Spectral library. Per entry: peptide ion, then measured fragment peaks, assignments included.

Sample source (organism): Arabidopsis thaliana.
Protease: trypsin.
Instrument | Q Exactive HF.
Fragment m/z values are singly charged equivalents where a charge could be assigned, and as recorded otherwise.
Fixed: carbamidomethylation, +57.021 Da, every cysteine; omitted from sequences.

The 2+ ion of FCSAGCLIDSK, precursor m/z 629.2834
110.071	13	?
120.081	100	F immonium
129.102	27	y1-H2O
130.086	7	y1-NH3
133.043	8	C(cam) immonium
136.076	14	?
147.113	20	y1
157.061	5	?
157.133	7	?
165.102	74	?
166.061	15	?
173.128	23	?
175.119	12	?
183.112	6	?
185.165	10	?
191.117	10	?
201.123	15	?
207.112	8	?
217.097	9	?
226.119	12	?
233.128	14	?
234.145	23	y2
235.108	6	?
237.098	7	?
261.125	8	?
262.140	11	?
270.144	17	?
280.111	20	a2
291.079	15	?
304.128	12	?
308.106	41	b2
349.171	25	y3
377.127	6	b3-H2O
395.138	7	b3
409.210	10	?
462.255	13	y4
489.213	8	?
548.268	10	?
575.343	8	y5
614.779	6	?
619.766	15	?
620.277	9	precursor-H2O++
708.299	6	?
709.297	10	?
735.375	7	y6
762.373	6	?
792.391	33	y7
796.389	7	?
797.386	14	?
849.408	8	?
855.362	9	?
856.367	23	?
863.428	28	y8
930.468	10	?
932.448	7	y9-H2O
950.461	98	y9
996.473	14	?
1004.473	18	?
1019.455	6	?
1022.497	85	?
1056.481	17	?
1091.482	6	?
1110.488	24	y10
1143.514	15	?
Confidence in the match: firm, 99%

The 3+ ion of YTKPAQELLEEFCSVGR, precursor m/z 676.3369
147.113	14	?
157.097	8	int(VG)
159.092	9	?
171.149	7	?
173.128	10	?
175.119	17	y1
183.150	10	?
185.165	12	?
187.144	21	?
199.144	9	?
199.180	24	int(LL-CO)
207.113	14	?
215.139	30	int(EL-CO)
227.176	15	int(LL)
228.134	8	?
230.150	8	int(TK)
232.140	24	y2
233.166	10	?
235.107	12	?
237.123	12	a2
243.133	23	int(EL)
265.118	9	b2
297.155	10	int(PAQ)
331.209	10	y3
418.241	44	y4
426.197	12	int(PAQE)
452.249	9	?
539.280	16	int(PAQEL)
554.293	9	?
576.290	8	?
578.270	77	y5
620.313	10	?
638.309	9	?
649.311	8	?
652.362	7	int(PAQELL)
667.378	13	?
684.316	9	?
689.363	11	b6
705.821	9	?
719.389	14	?
725.338	97	y6
800.394	10	b7-H2O
818.405	81	b7
829.963	8	?
836.371	9	y7-H2O
854.382	100	y7
882.446	23	?
911.443	14	?
913.467	24	?
931.489	68	b8
936.438	9	?
965.413	17	y8-H2O
983.425	77	y8
984.417	30	?
989.495	8	?
990.516	19	?
1001.451	10	?
1044.547	18	?
1096.511	51	y9
1100.567	16	?
1153.534	16	?
1351.702	57	?
1603.806	8	?
1675.906	10	?
Confidence in the match: firm, 99%

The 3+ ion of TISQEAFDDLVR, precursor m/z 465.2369
101.071	3	Q immonium
102.055	6	E immonium
105.067	4	?
110.072	4	?
120.081	100	F immonium
129.103	8	?
130.065	3	?
130.087	5	?
136.076	13	?
142.122	3	?
144.081	13	?
147.113	6	?
173.129	11	int(IS-CO)
175.119	18	y1
187.144	35	a2
191.118	3	?
197.129	3	b2-H2O
201.124	6	int(IS)
215.139	23	b2
216.098	16	int(SQ)
223.108	3	?
235.107	3	int(FD-CO)
243.134	4	?
249.160	3	?
257.161	4	y2-NH3
259.658	3	?
263.103	6	int(FD)
274.187	13	y2
280.139	5	?
334.139	4	int(AFD)
345.141	14	int(SQE)
346.068	3	?
378.130	3	int(FDD)
385.255	4	?
387.272	25	y3
408.719	3	?
412.218	4	b4-H2O
416.178	4	int(SQEA)
430.230	4	b4
472.286	3	?
499.214	4	?
502.299	34	y4
539.353	4	?
541.257	7	b5-H2O
559.272	15	b5
597.262	5	?
603.348	7	?
603.353	6	?
612.292	5	?
617.325	56	y5
630.307	3	b6
632.357	5	?
652.351	3	?
653.348	3	?
688.317	7	?
719.379	5	?
746.375	3	?
764.393	43	y6
798.421	4	?
816.429	5	?
835.428	7	y7
964.471	6	y8
1230.561	5	?
1393.637	45	?
Confidence in the match: firm, 99%

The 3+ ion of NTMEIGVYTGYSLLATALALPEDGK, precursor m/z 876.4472
185.128	4	int(LA)
188.103	5	a2
198.087	3	b2-H2O
204.134	5	y2
216.098	13	b2
261.091	5	int(ME)
268.165	3	?
319.162	9	y3
329.127	4	b3-H2O
342.129	8	int(PED)
347.137	5	b3
357.214	4	int(LATA)
374.173	3	int(MEI)
417.159	3	?
448.195	3	?
458.162	7	?
476.180	30	b4
503.251	4	?
504.249	6	?
527.246	8	y5-H2O
545.256	100	y5
554.223	3	?
571.252	3	b5-H2O
589.263	12	b5
617.341	3	?
640.328	4	y6-H2O
646.287	6	b6
658.341	40	y6
678.321	4	?
688.360	3	?
706.338	3	?
717.356	4	a7
727.341	4	b7-H2O
728.327	6	b7-NH3
729.378	32	y7
745.355	17	b7
761.462	6	?
798.401	3	?
842.463	34	y8
869.439	3	?
908.421	5	b8
913.499	17	y9
952.474	3	?
954.492	3	?
991.498	4	?
1009.459	4	b9
1014.549	22	y10
1023.508	3	?
1036.588	4	?
1062.570	4	?
1063.557	3	?
1067.571	5	y11-H2O
1085.582	22	y11
1123.405	4	?
1180.632	3	?
1198.672	8	y12
1199.651	3	?
1236.559	3	?
1298.567	11	b12-H2O
1398.758	3	?
1411.637	4	b13-H2O
1542.744	3	b14
1767.843	3	b17-H2O
2626.500	38	?
Confidence in the match: firm, 99%

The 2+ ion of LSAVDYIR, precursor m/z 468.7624
70.066	5	?
72.081	28	V immonium
74.061	5	?
83.738	4	?
84.045	7	?
84.081	13	?
86.097	100	L/I immonium
88.040	2	D immonium
101.071	4	?
102.055	5	?
104.053	9	?
110.072	13	?
120.081	17	?
129.102	15	?
130.086	8	?
131.081	2	int(SA-CO)
136.076	12	Y immonium
143.118	10	int(AV-CO)
147.113	14	?
155.081	1	?
155.118	3	?
157.133	3	?
159.076	4	int(SA)
159.092	4	?
166.086	10	?
171.112	2	int(AV)
172.071	2	?
173.128	24	a2
174.055	3	?
175.119	9	y1
183.113	14	b2-H2O
185.127	2	?
185.165	29	?
187.144	2	?
201.123	22	b2
213.160	12	?
215.139	2	?
226.118	2	?
229.118	1	?
234.144	3	?
237.135	1	?
254.149	15	b3-H2O
272.161	4	b3
277.117	3	?
333.188	8	y5++
392.181	3	int(DYI)
428.259	4	?
432.259	3	?
451.267	10	y3
504.254	7	?
557.305	2	?
566.294	22	y4
569.317	6	?
578.377	1	?
603.323	5	?
641.309	2	?
665.361	17	y5
682.400	2	?
724.387	11	?
735.358	3	?
736.399	32	y6
823.430	27	y7
837.463	2	?
935.516	30	?
Confidence in the match: firm, 99%